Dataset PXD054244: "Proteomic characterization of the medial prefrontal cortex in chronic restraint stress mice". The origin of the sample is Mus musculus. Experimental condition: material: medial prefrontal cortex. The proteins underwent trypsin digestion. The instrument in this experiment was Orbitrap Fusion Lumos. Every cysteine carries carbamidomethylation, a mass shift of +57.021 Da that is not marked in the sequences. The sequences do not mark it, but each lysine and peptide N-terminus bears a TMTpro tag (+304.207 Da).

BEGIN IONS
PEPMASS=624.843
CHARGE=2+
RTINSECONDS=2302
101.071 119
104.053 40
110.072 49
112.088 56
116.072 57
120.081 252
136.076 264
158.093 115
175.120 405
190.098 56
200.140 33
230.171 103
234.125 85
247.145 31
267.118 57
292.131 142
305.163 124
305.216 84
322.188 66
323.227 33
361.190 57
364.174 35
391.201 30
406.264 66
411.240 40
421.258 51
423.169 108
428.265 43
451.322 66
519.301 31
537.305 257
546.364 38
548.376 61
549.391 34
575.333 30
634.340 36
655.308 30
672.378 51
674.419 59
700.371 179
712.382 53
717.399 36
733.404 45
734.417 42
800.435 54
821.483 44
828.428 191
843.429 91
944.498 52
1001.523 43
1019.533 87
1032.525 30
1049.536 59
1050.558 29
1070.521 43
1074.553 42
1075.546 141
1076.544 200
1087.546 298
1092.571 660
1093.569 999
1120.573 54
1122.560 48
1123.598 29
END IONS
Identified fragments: 101.07 is Q immonium | 104.05 is M immonium | 112.09 is R-NH3 immonium | 120.08 is F immonium | 136.08 is Y immonium | 158.09 is y1-NH3 | 175.12 is y1 | 305.16 is y2-NH3 | 305.22 is whole tag | 322.19 is y2 | 391.20 is int(YQV) | 406.26 is b1 | 421.26 is y3 | 423.17 is int(MYQ) | 537.31 is b2 | 672.38 is a3 | 700.37 is b3 | 712.38 is y5 | 800.44 is a4 | 828.43 is b4 | 843.43 is y6
Possible sequences: {"TMYQVFR": "99%"}
Calculated monoisotopic mass: 1247.6657 Da
Source protein: Long-chain-fatty-acid--CoA ligase 6 (Acsl6, Q91WC3)
Position in protein: 91-97
Measured neutral mass: 1247.671 Da
Order not shown by the fragments: none